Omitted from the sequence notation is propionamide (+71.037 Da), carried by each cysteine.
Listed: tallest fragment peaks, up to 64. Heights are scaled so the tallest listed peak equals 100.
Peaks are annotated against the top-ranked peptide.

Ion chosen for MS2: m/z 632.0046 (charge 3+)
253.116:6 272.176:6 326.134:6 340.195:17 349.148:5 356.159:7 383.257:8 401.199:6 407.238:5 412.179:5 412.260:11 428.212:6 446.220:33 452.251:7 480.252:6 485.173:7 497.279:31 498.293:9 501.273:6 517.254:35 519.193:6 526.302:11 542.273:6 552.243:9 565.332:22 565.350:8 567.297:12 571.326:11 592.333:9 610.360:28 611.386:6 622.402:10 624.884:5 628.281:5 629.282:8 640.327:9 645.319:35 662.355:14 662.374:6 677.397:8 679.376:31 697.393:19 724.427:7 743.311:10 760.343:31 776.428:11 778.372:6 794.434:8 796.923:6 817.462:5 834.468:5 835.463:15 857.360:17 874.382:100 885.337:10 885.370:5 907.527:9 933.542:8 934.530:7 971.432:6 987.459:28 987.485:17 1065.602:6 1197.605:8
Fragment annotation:
272.176: y2
428.212: y3-H2O
446.220: y3
480.252: b5-NH3
497.279: b5
517.254: y4
542.273: y9-NH3²⁺
610.360: b6
628.281: y5-NH3
645.319: y5
679.376: b7-H2O
697.393: b7
743.311: y6-NH3
760.343: y6
776.428: b8-H2O
794.434: b8
857.360: y7-NH3
874.382: y7
907.527: b9
987.459: y8
1197.605: y10
Sequence: QASPLISPLLNDQACPR (99%)
PTMs: only the fixed ones
Calculated mass: 1892.9778 Da
Mass error: +7.5 ppm
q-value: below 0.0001
Organism: Homo sapiens
Measured neutral mass: 1892.992 Da

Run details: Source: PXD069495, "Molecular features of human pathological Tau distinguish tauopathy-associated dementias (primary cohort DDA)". Taxonomy: Homo sapiens. The sample: material: cerebral cortex; clinical group: Alzheimer disease; extract: sarkosyl-insoluble fraction. Digestion: trypsin. Spectra from timsTOF Pro.